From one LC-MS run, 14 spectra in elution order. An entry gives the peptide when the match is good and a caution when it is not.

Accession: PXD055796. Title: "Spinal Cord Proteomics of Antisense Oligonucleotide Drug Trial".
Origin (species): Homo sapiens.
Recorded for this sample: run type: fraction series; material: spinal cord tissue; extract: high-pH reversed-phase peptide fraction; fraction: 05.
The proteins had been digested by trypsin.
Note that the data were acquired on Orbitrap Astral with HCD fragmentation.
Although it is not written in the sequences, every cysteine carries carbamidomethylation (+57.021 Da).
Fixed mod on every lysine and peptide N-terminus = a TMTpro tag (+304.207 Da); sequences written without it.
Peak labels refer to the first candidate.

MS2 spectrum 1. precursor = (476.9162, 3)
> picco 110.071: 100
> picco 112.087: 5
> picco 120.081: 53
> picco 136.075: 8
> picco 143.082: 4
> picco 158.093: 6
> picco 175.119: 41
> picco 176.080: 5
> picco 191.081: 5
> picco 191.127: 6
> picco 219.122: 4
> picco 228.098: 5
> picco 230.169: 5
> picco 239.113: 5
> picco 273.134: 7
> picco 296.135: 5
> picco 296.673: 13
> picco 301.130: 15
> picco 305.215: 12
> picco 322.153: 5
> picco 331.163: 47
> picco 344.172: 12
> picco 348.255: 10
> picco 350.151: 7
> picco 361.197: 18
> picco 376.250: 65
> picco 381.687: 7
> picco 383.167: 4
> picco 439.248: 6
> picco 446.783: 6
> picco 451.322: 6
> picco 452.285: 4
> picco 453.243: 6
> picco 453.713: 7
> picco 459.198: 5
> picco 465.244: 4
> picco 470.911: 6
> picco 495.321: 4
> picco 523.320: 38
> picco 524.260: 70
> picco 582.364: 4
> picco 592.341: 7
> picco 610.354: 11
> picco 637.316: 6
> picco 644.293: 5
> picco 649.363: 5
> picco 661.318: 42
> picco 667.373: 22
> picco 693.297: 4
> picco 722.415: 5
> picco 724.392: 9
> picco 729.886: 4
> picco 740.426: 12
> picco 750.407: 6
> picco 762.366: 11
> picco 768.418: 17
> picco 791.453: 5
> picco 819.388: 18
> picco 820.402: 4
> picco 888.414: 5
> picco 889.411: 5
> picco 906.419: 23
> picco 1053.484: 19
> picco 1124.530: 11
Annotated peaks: y1 175.119; y2 361.197; y3 524.260; y4 661.318; y4²⁺ 331.163; y5 762.366; y5²⁺ 381.687; y6 819.388; y7 906.419; y7²⁺ 453.713; y8 1053.484; b1 376.250; b2 523.320; b3 610.354; b4 667.373; b5 768.418; b6²⁺ 453.243; y1-NH3 158.093; y2-NH3 344.172; y4-NH3 644.293; y7-H2O 888.414; b3-H2O 592.341; b4-H2O 649.363; b5-H2O 750.407; a1 348.255; a2 495.321; a5 740.426; parent-H2O³⁺ 470.911; internal-TH 239.113; internal-HY-CO 273.134; internal-GTH 296.135; internal-HY 301.130; internal-YW-CO 322.153; internal-YW 350.151; internal-SGTH 383.167; internal-GTHY 459.198; immonium H 110.071; immonium R-NH3 112.087; immonium F 120.081; immonium Y 136.075; cleaved tag 305.215
Peptide: AFSGTHYWR, probability 99%
Calculated monoisotopic mass: 1427.7271 Da
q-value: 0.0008
Peptide ends: one end was not made by the enzyme
Residues whose order the peaks leave open: none

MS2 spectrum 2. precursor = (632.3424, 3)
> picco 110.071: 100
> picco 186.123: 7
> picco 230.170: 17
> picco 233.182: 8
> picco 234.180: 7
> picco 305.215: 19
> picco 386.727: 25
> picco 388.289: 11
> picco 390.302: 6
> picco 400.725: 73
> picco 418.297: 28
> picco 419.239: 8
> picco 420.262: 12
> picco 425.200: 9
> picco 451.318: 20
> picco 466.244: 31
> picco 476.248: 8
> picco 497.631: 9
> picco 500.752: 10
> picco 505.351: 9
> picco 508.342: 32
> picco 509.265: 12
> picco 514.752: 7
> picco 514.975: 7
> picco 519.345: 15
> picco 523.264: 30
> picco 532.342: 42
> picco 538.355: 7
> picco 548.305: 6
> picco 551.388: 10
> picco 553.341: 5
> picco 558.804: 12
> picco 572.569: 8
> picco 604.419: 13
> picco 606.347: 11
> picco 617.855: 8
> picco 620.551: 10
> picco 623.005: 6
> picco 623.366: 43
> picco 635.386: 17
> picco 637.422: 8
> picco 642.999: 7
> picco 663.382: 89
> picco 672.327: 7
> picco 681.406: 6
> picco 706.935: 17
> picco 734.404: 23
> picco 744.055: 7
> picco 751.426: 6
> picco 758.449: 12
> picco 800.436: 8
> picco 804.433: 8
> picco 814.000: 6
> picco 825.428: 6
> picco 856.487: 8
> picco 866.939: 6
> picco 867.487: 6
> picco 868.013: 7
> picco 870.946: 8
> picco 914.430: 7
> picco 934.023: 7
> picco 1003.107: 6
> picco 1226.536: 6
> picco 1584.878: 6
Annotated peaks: y1 451.318; y2 508.342; y3 623.366; y4 751.426; b1 418.297; b2 532.342; b3 663.382; b4 800.436; b4²⁺ 400.725; b5²⁺ 466.244; b6²⁺ 523.264; y3-NH3 606.347; y4-NH3 734.404; b6-NH3²⁺ 514.752; a1 390.302; a3 635.386; immonium H 110.071; cleaved tag 305.215
Peptide: LNMHMNVQN(deam)GK, probability 99%
Calculated monoisotopic mass: 1894.0050 Da
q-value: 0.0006
Residues whose order the peaks leave open: none

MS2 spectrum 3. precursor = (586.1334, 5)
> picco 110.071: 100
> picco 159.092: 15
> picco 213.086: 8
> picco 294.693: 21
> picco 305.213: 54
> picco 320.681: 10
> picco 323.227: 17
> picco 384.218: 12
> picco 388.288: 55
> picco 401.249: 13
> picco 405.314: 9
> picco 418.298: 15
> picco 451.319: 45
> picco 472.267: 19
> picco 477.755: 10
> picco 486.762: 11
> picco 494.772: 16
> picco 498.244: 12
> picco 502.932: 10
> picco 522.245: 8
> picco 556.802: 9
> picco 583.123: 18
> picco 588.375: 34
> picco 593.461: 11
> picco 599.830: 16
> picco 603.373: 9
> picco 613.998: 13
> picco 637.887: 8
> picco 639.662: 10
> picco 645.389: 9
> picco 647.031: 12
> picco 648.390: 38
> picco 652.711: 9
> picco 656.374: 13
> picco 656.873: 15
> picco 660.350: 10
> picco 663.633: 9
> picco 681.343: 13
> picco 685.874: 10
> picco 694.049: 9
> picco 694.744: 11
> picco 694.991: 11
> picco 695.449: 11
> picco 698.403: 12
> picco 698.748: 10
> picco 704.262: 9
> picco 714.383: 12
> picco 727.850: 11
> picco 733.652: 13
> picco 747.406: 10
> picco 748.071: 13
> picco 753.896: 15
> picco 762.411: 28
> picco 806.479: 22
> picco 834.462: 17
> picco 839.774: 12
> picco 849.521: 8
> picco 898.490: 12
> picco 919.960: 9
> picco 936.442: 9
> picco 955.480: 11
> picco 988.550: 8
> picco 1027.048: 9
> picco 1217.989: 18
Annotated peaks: y1 451.319; y2 588.375; y2²⁺ 294.693; y4²⁺ 401.249; y8²⁺ 599.830; y9²⁺ 656.374; y11²⁺ 762.411; y12³⁺ 652.711; y13³⁺ 698.403; b1 418.298; b3 648.390; b4 834.462; b14³⁺ 747.406; y11-NH3²⁺ 753.896; a4 806.479; internal-KPD 645.389; immonium H 110.071; immonium W 159.092; cleaved tag 305.213; y9²⁺ 13C 656.873
Peptide: IETWHKPDLGT(-h2o)QENVHK, probability 60%; IETWHKPDLGTQE(-h2o)NVHK, probability 25%

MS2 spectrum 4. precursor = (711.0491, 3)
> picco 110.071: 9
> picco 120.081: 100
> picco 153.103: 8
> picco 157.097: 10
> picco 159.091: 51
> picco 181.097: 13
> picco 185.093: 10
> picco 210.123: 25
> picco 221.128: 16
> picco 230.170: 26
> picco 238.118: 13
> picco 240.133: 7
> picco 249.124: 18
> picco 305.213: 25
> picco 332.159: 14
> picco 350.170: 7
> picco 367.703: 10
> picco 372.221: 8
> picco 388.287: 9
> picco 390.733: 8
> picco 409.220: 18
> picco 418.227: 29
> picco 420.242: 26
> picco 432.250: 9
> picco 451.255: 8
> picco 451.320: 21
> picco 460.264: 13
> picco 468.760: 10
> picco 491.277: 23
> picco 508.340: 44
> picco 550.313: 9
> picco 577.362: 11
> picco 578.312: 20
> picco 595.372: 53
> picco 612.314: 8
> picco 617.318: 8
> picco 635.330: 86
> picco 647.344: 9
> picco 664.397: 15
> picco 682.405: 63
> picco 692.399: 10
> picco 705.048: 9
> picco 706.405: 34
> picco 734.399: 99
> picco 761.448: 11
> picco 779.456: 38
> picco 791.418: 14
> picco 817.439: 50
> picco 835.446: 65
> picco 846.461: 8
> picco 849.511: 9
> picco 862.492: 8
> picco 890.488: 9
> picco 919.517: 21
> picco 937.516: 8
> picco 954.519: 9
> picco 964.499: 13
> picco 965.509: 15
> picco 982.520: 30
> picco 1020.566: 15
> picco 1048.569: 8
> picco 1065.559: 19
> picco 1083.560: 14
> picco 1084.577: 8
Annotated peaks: none made
Peptide: no reliable match

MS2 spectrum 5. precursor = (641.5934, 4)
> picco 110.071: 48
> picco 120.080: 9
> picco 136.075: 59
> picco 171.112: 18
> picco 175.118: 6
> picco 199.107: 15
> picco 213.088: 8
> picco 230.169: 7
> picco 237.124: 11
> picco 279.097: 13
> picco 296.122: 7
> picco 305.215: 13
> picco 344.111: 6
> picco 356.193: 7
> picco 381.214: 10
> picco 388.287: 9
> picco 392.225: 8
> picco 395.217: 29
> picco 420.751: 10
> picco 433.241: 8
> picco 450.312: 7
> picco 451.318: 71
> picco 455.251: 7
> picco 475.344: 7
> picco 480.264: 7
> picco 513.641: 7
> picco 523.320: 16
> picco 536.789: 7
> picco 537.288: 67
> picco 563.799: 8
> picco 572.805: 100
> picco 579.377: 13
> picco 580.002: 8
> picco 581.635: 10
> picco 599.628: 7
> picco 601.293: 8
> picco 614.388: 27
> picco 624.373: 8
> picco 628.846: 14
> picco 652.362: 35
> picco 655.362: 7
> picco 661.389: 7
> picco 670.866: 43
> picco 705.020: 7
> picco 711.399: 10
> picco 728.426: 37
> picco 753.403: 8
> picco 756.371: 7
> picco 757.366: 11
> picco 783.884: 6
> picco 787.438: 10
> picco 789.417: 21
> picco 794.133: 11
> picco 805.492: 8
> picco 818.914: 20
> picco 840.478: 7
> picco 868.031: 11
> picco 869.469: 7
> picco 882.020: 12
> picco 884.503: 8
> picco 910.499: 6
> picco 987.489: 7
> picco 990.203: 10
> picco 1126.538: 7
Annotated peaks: y1 451.318; y2 614.388; y3 728.426; b2 523.320; b3 652.362; b4 789.417; b4²⁺ 395.217; b6²⁺ 480.264; b7²⁺ 537.288; b8²⁺ 572.805; b12²⁺ 818.914; y3-NH3 711.399; y5-NH3²⁺ 455.251; b5-H2O 884.503; b8-H2O²⁺ 563.799; b10-H2O²⁺ 670.866; a3 624.373; internal-LG 171.112; internal-PT 199.107; internal-DP 213.088; internal-YD 279.097; internal-LGNA 356.193; immonium H 110.071; immonium F 120.080; immonium Y 136.075; cleaved tag 305.215
Peptide: AFEHLGNALTYDPTNYK as its M+1 isotope, probability 99%
Calculated monoisotopic mass: 2561.3411 Da
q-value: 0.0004
Residues whose order the peaks leave open: A1-F2, L5-G6, L9-D12, P13-T14

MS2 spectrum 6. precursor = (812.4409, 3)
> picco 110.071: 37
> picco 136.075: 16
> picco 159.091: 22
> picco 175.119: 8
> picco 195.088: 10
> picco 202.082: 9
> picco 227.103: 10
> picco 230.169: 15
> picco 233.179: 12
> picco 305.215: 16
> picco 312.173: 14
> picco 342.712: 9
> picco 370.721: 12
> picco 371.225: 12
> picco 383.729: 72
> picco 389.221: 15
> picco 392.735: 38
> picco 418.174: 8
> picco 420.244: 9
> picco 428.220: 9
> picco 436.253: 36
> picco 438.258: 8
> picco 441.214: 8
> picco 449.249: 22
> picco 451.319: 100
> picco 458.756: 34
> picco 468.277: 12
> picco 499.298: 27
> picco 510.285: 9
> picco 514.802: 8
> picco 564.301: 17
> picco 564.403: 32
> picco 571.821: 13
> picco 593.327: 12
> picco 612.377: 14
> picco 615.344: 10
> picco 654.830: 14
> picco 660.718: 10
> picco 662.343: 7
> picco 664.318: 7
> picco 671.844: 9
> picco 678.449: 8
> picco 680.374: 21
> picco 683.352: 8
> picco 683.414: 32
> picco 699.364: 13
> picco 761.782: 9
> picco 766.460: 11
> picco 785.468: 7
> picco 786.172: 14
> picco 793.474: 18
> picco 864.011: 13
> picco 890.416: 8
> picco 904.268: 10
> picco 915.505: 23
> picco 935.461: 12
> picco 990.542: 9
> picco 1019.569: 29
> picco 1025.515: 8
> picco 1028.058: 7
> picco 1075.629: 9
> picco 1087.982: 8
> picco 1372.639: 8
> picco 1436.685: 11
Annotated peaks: y1 451.319; y2 564.403; y3 678.449; y4 793.474; y6 1019.569; y6²⁺ 510.285; b2 499.298; b3 612.377; b4 683.414; b5²⁺ 392.735; b6 915.505; b7²⁺ 514.802; b8²⁺ 571.821; b9²⁺ 615.344; b5-H2O 766.460; b5-H2O²⁺ 383.729; b6-H2O²⁺ 449.249; b10-H2O²⁺ 699.364; internal-NS 202.082; internal-PE 227.103; immonium H 110.071; immonium W 159.091; cleaved tag 305.215
Peptide: GHLATMLNSWPEDNIK as its M+1 isotope, probability 99%
Calculated monoisotopic mass: 2433.2972 Da
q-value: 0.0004
Residues whose order the peaks leave open: G1-H2, P11-E12

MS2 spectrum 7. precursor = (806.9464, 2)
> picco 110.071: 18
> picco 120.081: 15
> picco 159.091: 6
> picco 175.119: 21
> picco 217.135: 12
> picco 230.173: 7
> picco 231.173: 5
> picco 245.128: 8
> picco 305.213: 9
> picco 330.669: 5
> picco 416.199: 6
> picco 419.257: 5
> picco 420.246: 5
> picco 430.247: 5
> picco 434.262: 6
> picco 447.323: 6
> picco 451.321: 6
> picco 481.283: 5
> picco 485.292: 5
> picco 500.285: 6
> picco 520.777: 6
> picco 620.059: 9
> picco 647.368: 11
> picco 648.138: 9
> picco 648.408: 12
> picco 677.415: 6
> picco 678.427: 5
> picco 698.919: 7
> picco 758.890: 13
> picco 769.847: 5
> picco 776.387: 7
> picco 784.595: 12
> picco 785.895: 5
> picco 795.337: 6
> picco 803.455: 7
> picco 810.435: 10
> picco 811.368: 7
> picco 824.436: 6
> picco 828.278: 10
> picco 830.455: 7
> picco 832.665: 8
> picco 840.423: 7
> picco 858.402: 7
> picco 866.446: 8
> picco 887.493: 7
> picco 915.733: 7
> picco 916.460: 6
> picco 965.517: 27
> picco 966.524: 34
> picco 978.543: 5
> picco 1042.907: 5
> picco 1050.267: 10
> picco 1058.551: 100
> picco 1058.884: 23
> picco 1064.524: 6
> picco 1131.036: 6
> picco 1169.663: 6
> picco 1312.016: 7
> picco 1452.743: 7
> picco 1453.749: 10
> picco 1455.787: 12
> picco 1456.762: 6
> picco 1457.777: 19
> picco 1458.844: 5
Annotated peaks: y1 175.119; y8 965.517; b1 419.257; b3 647.368; b4 810.435; immonium F 120.081; cleaved tag 305.213; y8 13C 966.524
Peptide: NLDYPFGNVLR as its M+1 isotope, probability 55%

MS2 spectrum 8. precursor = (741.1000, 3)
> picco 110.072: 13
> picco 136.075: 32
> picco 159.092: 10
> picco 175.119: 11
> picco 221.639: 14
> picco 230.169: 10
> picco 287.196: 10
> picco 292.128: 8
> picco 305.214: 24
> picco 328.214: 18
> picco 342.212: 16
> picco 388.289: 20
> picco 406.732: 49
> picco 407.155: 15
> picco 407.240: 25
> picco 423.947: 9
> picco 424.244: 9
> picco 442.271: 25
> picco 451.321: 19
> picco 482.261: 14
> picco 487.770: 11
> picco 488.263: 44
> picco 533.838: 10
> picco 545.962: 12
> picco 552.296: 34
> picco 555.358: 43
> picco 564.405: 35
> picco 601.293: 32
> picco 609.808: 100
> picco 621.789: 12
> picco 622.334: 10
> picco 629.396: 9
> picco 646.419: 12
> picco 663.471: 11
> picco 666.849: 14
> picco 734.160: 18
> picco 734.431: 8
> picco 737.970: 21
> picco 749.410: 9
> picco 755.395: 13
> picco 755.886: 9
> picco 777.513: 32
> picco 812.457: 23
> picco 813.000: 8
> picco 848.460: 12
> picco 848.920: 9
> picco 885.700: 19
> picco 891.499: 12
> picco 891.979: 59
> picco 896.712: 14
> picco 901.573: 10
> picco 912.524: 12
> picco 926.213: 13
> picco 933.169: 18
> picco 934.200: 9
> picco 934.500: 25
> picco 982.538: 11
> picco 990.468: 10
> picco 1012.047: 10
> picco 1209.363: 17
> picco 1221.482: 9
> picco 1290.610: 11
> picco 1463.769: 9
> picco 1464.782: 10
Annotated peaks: y2 564.405; y3 663.471; y4 777.513; b1 442.271; b1²⁺ 221.639; b2 555.358; b3²⁺ 342.212; b4 812.457; b4²⁺ 406.732; b5²⁺ 488.263; b6²⁺ 552.296; b7²⁺ 609.808; b7-NH3²⁺ 601.293; internal-YQ 292.128; internal-YQD 407.155; internal-NVK 646.419; immonium H 110.072; immonium Y 136.075; cleaved tag 305.214
Peptide: HLQEYQDLLNVKL, probability 99%
Calculated monoisotopic mass: 2220.2763 Da
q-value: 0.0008
Peptide ends: one end was not made by the enzyme
Residues whose order the peaks leave open: K12-L13

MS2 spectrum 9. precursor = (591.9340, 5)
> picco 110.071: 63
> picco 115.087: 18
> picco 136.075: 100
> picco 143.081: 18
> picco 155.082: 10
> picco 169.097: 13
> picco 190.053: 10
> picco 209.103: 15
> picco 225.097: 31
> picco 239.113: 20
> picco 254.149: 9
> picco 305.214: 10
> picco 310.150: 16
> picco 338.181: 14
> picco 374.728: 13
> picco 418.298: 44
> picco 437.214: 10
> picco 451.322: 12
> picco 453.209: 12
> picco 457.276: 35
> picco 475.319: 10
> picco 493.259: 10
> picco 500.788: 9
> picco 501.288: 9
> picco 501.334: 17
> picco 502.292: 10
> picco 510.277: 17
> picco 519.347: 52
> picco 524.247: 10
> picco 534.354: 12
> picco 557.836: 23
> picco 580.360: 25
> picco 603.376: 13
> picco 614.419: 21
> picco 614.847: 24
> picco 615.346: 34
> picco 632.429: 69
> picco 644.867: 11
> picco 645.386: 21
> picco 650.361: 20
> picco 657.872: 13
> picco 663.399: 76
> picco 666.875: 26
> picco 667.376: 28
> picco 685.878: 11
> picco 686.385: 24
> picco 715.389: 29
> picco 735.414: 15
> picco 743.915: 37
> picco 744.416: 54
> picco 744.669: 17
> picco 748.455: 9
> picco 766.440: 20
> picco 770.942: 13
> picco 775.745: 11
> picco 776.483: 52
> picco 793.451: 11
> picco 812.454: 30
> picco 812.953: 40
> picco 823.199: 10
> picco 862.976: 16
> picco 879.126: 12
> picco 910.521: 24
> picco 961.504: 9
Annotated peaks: y1 451.322; y2 534.354; y3 663.399; y4 776.483; y5²⁺ 457.276; y6²⁺ 500.788; y8²⁺ 614.847; y9²⁺ 650.361; y10²⁺ 685.878; y11²⁺ 735.414; y13²⁺ 812.454; y14²⁺ 862.976; b1 418.298; b2 519.347; b3 632.429; b5 910.521; b9²⁺ 666.875; b11²⁺ 743.915; b12²⁺ 793.451; y3-H2O 645.386; b2-H2O 501.334; b3-H2O 614.419; b9-H2O²⁺ 657.872; internal-AA-CO 115.087; internal-AA 143.081; internal-PG 155.082; internal-AH 209.103; internal-SH 225.097; internal-HT 239.113; internal-PGV 254.149; internal-AHT 310.150; internal-LSH 338.181; internal-DIAH 437.214; internal-DLSH 453.209; immonium H 110.071; immonium Y 136.075; cleaved tag 305.214; y6²⁺ 13C 501.288; y8²⁺ 13C 615.346; b9²⁺ 13C 667.376; b11²⁺ 13C 744.416; y13²⁺ 13C 812.953
Peptide: LTLYDIAHTPGVAADLSHIET(-h2o)K, probability 90%
Calculated monoisotopic mass: 2954.6363 Da
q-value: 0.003
Residues whose order the peaks leave open: Y4-D5, I6-H8, P10-G11, D15-L16

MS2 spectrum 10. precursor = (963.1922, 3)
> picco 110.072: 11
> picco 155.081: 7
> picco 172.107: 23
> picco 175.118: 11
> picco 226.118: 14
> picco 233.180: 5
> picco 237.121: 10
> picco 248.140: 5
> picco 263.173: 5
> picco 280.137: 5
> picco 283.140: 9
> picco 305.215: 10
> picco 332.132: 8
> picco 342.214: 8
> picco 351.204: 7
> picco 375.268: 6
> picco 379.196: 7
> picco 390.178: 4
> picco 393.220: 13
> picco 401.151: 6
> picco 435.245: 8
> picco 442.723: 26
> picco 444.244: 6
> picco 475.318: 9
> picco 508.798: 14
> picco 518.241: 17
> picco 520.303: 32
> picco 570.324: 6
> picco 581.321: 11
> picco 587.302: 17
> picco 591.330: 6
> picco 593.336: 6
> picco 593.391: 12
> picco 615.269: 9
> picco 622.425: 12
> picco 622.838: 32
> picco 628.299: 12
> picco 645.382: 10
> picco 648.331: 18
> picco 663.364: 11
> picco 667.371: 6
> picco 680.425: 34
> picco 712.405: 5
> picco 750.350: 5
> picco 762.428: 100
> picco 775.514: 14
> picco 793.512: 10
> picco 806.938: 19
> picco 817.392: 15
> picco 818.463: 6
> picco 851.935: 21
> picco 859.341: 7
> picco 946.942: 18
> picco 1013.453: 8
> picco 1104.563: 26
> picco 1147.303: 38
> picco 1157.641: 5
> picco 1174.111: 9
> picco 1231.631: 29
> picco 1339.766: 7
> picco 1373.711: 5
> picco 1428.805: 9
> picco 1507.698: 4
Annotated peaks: y3 593.391; y4 680.425; y5 793.512; b4 663.364; b5 762.428; b9 1157.641; b12 1428.805; y5-H2O 775.514; b11-H2O 1339.766; internal-GPQ 283.140; cleaved tag 305.215
Peptide: ATDAVGPQLSLANCYEVLSAAK as its M+1 isotope, probability 90%
Calculated monoisotopic mass: 2885.5454 Da
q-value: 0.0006
Residues whose order the peaks leave open: A1-A4, G6-L9, S10-A12, N13-V17, A20-K22

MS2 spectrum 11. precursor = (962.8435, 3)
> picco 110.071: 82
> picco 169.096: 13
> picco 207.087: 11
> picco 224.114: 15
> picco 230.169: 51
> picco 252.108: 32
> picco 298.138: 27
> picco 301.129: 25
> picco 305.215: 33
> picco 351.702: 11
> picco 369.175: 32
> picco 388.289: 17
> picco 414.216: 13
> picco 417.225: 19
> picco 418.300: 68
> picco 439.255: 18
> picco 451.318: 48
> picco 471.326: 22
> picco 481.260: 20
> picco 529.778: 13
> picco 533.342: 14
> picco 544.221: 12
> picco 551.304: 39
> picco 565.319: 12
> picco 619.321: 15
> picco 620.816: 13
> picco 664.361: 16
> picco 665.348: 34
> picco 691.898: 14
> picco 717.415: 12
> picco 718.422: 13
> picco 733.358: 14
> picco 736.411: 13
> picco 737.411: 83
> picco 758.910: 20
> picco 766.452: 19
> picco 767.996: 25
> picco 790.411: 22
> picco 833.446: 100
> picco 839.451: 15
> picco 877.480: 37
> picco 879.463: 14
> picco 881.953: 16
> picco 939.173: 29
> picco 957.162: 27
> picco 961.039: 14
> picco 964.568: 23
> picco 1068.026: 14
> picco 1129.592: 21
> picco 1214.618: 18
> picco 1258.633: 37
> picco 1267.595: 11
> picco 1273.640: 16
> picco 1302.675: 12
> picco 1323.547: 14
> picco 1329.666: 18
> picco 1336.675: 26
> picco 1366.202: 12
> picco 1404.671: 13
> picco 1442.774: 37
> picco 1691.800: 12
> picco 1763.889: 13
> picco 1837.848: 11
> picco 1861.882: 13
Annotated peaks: y1 451.318; y4 737.411; y12²⁺ 879.463; b1 418.300; b3 718.422; b4 833.446; b7 1129.592; b8 1258.633; b9 1329.666; b10 1442.774; b11²⁺ 790.411; parent-NH3³⁺ 957.162; internal-PAE 298.138; internal-PAEA 369.175; internal-PAEAIH 619.321; immonium H 110.071; cleaved tag 305.215
Peptide: INWDQPAEAIHN(deam)WIRGNDK, probability 85%
Calculated monoisotopic mass: 2885.5070 Da
Residues whose order the peaks leave open: N2-W3, Q5-A7, N12-R15, G16-D18

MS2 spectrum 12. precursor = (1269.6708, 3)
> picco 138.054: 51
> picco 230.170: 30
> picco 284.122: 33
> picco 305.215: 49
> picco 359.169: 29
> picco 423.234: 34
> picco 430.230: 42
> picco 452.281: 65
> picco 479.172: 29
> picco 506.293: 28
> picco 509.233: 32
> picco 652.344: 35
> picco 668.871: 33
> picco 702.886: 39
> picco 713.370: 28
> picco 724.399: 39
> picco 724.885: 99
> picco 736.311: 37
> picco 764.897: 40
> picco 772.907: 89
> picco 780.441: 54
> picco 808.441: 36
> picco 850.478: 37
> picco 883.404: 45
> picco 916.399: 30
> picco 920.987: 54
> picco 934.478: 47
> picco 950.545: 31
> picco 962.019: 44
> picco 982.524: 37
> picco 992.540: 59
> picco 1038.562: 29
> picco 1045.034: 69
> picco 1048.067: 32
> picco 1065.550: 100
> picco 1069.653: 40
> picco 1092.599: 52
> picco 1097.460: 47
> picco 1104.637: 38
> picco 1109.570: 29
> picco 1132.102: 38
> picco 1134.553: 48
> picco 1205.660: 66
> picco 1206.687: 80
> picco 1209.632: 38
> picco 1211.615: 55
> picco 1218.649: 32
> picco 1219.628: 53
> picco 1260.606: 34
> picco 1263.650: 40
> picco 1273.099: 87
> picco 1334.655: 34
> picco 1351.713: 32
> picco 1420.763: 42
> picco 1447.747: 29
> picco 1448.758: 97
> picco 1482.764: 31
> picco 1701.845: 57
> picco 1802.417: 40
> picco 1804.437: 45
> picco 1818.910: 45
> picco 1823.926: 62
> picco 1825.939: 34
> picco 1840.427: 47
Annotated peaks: y3 423.234; y6 780.441; y10 1205.660; y12 1482.764; y15 1825.939; y29²⁺ 1701.845; b10 1447.747; b11²⁺ 772.907; b14²⁺ 934.478; b19²⁺ 1219.628; b16-H2O²⁺ 1038.562; parent-NH3³⁺ 1263.650; internal-PFN 359.169; cleaved tag 305.215; b10 13C 1448.758
Peptide: VNSQRPFNAEPPPELLTENYITPNPIFFTR as its M+1 isotope, probability 90%
Calculated monoisotopic mass: 3804.9800 Da
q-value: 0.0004
Residues whose order the peaks leave open: N2-E10, P12-E14, L16-E18, I21-N24, P25-F27, F28-R30

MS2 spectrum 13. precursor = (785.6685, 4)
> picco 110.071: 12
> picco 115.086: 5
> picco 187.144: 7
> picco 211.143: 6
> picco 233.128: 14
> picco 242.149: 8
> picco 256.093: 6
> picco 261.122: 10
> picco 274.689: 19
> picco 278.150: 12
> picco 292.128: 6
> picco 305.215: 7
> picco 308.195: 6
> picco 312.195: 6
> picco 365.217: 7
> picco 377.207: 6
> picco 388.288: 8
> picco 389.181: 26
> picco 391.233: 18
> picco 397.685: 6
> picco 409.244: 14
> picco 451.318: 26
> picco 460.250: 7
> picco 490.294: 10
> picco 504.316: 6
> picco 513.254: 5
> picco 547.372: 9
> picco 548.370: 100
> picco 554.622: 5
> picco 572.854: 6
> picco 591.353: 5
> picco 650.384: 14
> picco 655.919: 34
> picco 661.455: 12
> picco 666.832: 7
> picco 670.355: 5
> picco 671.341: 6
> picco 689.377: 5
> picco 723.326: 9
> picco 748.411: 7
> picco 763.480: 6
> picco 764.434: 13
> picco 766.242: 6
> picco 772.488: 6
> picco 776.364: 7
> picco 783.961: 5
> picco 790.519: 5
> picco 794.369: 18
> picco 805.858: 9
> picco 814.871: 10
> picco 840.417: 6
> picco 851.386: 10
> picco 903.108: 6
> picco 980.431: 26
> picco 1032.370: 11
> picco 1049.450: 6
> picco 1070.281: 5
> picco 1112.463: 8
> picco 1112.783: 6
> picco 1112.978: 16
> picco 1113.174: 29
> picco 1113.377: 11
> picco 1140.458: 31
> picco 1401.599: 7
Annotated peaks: y1 451.318; y2 548.370; y2²⁺ 274.689; y3 661.455; y9²⁺ 655.919; b3 723.326; b4 794.369; b5 851.386; b6 980.431; b7 1140.458; y4-NH3 772.488; a7 1112.463; internal-LPP 308.195; internal-PYQ 389.181; internal-PPLT 409.244; internal-PPLTIQ 650.384; cleaved tag 305.215
Peptide: CEEAGECPYQVSLPPLTIQLPK as its M+2 isotope, probability 90%
Calculated monoisotopic mass: 3136.6434 Da
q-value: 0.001
Residues whose order the peaks leave open: C1-E3, P8-L13, P14-Q19

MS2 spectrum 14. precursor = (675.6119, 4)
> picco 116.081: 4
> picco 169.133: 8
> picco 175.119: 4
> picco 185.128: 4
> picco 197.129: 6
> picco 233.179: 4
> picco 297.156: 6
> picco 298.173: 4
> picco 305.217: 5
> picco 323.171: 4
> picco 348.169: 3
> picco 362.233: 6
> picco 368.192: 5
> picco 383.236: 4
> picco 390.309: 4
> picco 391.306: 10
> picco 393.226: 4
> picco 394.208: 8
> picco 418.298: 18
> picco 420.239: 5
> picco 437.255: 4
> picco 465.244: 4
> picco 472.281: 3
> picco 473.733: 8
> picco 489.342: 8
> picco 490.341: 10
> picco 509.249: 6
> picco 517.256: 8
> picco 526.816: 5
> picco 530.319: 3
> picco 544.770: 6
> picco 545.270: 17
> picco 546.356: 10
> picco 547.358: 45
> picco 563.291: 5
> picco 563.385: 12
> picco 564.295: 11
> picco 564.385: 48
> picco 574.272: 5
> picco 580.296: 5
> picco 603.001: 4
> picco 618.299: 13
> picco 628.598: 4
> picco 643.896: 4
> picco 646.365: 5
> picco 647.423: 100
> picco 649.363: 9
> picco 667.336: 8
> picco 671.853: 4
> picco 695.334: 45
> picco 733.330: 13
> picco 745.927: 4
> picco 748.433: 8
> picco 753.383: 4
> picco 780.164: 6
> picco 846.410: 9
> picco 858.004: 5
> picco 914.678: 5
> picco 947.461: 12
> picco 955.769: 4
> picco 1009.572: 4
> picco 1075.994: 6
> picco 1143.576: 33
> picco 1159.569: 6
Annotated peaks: y1 175.119; y4 517.256; y5 618.299; y6 733.330; y7 846.410; y8 947.461; y10 1143.576; b1 420.239; b3 564.295; b4 695.334; b10 1159.569; y10-H2O²⁺ 563.291; a4 667.336; internal-PGAA 297.156; internal-PVT 298.173; internal-PPGA 323.171; internal-PGAAA 368.192; internal-PPGAA 394.208; internal-PPGAAA 465.244; cleaved tag 305.217
Peptide: N(deam)SGMPPGAAAIAVLPVTLDTPMNR as its M+1 isotope, probability 80%